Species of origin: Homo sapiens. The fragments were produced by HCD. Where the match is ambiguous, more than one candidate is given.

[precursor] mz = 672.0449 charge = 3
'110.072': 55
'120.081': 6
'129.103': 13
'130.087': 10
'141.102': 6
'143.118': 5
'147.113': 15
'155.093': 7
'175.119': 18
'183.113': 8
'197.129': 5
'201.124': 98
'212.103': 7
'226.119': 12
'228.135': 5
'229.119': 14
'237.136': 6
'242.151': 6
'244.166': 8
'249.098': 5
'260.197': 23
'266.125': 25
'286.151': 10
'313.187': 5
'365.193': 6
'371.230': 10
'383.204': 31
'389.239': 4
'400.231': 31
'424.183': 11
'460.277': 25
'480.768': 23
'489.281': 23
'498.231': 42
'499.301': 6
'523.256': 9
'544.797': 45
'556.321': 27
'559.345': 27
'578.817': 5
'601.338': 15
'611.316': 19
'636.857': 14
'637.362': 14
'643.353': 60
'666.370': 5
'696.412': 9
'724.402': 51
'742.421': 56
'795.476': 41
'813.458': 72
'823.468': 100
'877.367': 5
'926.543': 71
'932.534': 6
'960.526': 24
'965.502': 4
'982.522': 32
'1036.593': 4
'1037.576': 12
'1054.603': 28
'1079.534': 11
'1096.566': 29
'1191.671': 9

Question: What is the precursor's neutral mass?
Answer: In daltons, 2013.113, from (m/z − 1.00728) × 3.

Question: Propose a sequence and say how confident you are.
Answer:
1) REPDILVHQLAVSGVPQR	99%

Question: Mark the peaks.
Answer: y1 175.119; y3 400.231; y4 499.301; y5 556.321; y6 643.353; y7 742.421; y8 813.458; y9 926.543; y10 1054.603; y11 1191.671; b2 286.151; b3 383.204; b4 498.231; b5 611.316; b6 724.402; b7 823.468; b8 960.526; b8(2+) 480.768; b9(2+) 544.797; b10(2+) 601.338; b11(2+) 636.857; y10-H2O 1036.593; y10-NH3 1037.576; b3-H2O 365.193; a7 795.476; a8 932.534; prec-NH3(3+) 666.370; internal VP 197.129; internal DI-CO 201.124; internal PQ 226.119; internal DI 229.119; internal VH 237.136; internal QL 242.151; internal HQ 266.125; internal QLA 313.187; internal LAVS 371.230; H immonium 110.072; b11(2+) iso1 637.362

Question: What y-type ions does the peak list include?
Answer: y1, y3, y4, y5, y6, y7, y8, y9, y10 and y11.

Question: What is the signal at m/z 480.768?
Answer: m/z 480.768 is identified as b8(2+), representing the first 8 residues (REPDILVH), charge 2+.

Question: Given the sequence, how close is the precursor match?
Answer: Error in ppm: +0.5 (calculated m/z 672.0446).

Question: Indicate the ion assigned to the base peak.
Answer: m/z 823.468 = b7; the first 7 residues (REPDILV), charge 1+.